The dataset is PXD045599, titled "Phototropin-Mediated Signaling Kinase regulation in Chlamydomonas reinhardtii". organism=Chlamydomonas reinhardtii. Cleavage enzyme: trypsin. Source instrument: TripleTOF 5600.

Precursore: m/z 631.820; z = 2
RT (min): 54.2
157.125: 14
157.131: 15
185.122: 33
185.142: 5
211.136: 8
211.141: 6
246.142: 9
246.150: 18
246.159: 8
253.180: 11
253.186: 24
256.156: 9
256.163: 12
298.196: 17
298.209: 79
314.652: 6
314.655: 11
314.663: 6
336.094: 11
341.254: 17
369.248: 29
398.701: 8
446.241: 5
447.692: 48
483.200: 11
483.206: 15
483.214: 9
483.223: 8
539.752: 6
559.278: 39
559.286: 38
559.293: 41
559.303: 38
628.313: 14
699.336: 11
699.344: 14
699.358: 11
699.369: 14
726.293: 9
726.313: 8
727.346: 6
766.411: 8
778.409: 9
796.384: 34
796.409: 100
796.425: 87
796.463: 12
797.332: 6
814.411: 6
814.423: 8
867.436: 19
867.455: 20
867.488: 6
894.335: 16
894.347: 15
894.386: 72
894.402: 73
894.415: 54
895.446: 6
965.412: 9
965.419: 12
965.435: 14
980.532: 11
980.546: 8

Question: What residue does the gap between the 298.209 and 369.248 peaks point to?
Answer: Gap of 71.039 observed, consistent with residue mass 71.037 for alanine (A).

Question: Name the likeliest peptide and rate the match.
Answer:
1. LALAPAS[+79.9663]PSEAR (0.99)

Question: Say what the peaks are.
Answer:
157.131  a2
246.159  y2
298.209  b3
314.655  y6-H3PO4++
341.254  a4
369.248  b4
398.701  y8-H3PO4++
447.692  y8++
483.206  y9++
539.752  y10++
559.286  y5
628.313  y6-H3PO4
699.344  y7-H3PO4
726.293  y6
796.384  y8-H3PO4
797.332  y7
867.436  y9-H3PO4
894.386  y8
965.412  y9
980.532  y10-H3PO4

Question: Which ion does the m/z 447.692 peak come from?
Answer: mz=447.692; ion=y8++; description=the last 8 residues (PASPSEAR), charge 2+

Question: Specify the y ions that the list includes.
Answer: y2, y5, y6, y7, y8, y9 and y10.

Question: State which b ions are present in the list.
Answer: b3 and b4.